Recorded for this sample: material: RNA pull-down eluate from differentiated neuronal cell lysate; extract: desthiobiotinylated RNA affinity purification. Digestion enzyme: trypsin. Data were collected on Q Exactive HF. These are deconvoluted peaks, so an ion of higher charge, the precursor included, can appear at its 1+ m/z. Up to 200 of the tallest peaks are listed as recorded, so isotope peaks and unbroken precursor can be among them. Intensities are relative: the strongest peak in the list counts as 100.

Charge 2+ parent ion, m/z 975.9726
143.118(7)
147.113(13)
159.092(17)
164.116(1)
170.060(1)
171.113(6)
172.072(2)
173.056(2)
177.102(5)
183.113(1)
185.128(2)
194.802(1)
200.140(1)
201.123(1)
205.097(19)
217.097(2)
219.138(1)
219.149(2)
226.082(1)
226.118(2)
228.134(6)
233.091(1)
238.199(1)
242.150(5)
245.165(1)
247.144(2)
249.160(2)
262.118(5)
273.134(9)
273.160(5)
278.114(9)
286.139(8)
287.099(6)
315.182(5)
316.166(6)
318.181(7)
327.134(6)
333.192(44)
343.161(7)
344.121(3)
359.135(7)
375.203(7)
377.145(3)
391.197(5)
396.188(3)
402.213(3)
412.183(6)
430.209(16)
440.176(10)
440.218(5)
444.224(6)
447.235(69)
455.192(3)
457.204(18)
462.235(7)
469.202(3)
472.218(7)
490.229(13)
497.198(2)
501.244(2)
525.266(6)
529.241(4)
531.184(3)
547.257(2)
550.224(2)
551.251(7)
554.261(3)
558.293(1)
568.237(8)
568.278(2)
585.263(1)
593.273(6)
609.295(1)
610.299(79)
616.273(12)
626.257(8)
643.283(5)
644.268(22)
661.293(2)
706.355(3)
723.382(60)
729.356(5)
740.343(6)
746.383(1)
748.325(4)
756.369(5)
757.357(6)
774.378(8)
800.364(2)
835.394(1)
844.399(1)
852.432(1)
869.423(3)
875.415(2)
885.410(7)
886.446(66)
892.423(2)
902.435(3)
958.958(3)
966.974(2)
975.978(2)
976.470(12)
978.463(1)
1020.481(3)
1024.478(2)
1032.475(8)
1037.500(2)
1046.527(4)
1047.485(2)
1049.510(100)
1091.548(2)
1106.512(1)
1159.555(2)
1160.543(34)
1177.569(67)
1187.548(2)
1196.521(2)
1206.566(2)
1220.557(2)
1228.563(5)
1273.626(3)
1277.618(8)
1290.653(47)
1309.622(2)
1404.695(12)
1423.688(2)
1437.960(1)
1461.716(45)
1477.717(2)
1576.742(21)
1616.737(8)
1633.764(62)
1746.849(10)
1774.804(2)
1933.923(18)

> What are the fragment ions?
[(143.118, "internal GI-CO"), (147.113, "y1"), (159.092, "Imm-W"), (171.113, "internal GI"), (172.072, "internal GN"), (173.056, "internal GD"), (177.102, "a2"), (200.140, "internal NL-CO"), (205.097, "b2"), (228.134, "internal NL"), (242.150, "internal LQ"), (278.114, "internal YN"), (286.139, "internal IGD"), (287.099, "internal DGN"), (315.182, "y2-H2O"), (316.166, "y2-NH3"), (318.181, "b3"), (327.134, "internal YY"), (333.192, "y2"), (343.161, "internal GIGD"), (344.121, "internal GDGN"), (375.203, "b4"), (391.197, "internal LYN"), (430.209, "y3-NH3"), (440.218, "internal YYL"), (447.235, "y3"), (455.192, "internal QYY"), (462.235, "a5"), (472.218, "b5-H2O"), (490.229, "b5"), (529.241, "b6-H2O"), (554.261, "internal YLYN"), (568.278, "internal LQYY"), (593.273, "y4-NH3"), (610.299, "y4"), (643.283, "b7-H2O"), (644.268, "b7-NH3"), (661.293, "b7"), (706.355, "y5-NH3"), (723.382, "y5"), (746.383, "a8"), (756.369, "b8-H2O"), (757.357, "b8-NH3"), (774.378, "b8"), (869.423, "y6-NH3"), (885.410, "b9-NH3"), (886.446, "y6"), (902.435, "b9"), (966.974, "precursor-H2O++"), (975.978, "precursor++"), (1032.475, "y7-NH3"), (1047.485, "b10-H2O"), (1049.510, "y7"), (1160.543, "y8-NH3"), (1177.569, "y8"), (1228.563, "b11"), (1273.626, "y9-NH3"), (1290.653, "y9"), (1404.695, "y10"), (1461.716, "y11"), (1576.742, "y12"), (1616.737, "y13-NH3"), (1633.764, "y13"), (1746.849, "y14")]

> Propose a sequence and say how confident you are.
FGIGDGNLQYYLYNWK (near certain)

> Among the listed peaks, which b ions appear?
b2, b3, b4, b5, b7, b8, b9 and b11.